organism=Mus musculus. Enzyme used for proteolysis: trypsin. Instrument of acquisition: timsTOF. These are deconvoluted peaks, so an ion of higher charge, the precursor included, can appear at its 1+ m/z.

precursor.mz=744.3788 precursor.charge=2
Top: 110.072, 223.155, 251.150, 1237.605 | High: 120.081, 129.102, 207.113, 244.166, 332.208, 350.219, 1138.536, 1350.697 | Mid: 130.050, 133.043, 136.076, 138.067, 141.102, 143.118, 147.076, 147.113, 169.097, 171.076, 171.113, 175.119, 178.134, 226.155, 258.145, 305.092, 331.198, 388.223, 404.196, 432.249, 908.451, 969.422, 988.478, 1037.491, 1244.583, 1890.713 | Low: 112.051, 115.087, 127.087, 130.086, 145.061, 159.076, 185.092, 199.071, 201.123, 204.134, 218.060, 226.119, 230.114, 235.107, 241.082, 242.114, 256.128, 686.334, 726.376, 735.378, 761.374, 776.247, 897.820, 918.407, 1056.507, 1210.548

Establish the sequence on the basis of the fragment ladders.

Taking the precursor at m/z 744.3788 with its charge of 2+, we get a neutral mass of 1486.743 Da.

y series | from C-terminus | start H2O + H+ (19.018):
y1 147.113: +128.095 = K
y2 244.166: +97.053 = P
y3 331.198: +87.032 = S
y4 432.249: +101.051 = T
y ion 761.374: +329.125 = a stretch that the mass alone does not identify
y ion 908.451: +147.077 = F
y ion 1037.491: +129.040 = E
y ion 1138.536: +101.045 = T
y ion 1237.605: +99.069 = V
y ion 1350.697: +113.092 = L/I
What remains between the final y ion and the whole peptide (MH+)? 137.05 = H

b series, read from the N-terminus, beginning at a proton (1.007):
b2 251.150: +250.143 = a gap consistent with H + L/I
b3 350.219: +99.069 = V
b ion 1056.507: +706.288 = a stretch that the mass alone does not identify
b ion 1244.583: +188.076 = a gap consistent with G + M, or S + T
How far from the last b ion to MH+ minus water? 225.16 = a gap consistent with K + P

Reading, N- to C-terminus: HLVTEF<gap 329.125>TSPK (unresolved stretches are given as masses). Read L as L or I.

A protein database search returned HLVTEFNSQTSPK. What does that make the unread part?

329.125 Da is NSQ, whose residues add up to 329.134.
Its calculated mass is 1486.742 Da, and the precursor gives 1486.743.

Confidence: 99%
What each peak is:
| m/z | ion |
|---|---|
| 147.113 | y1 +K |
| 244.166 | y2 +P |
| 331.198 | y3 +S |
| 432.249 | y4 +T |
| 761.374 | y7 +NSQ |
| 908.451 | y8 +F |
| 1037.491 | y9 +E |
| 1138.536 | y10 +T |
| 1237.605 | y11 +V |
| 1350.697 | y12 +L |
| 251.150 | b2 +HL |
| 350.219 | b3 +V |
| 1056.507 | b9 |
| 1244.583 | b11 +TS |
| 129.102 | y1-H2O |
| 130.086 | y1-NH3 |
| 226.155 | y2-H2O |
| 332.208 | b3-H2O |
| 223.155 | a2 |
| 735.378 | prec-H2O++ |
| 185.092 | internal SP |
| 201.123 | internal VT |
| 230.114 | internal QT |
| 110.072 | immonium H |
| 120.081 | immonium F |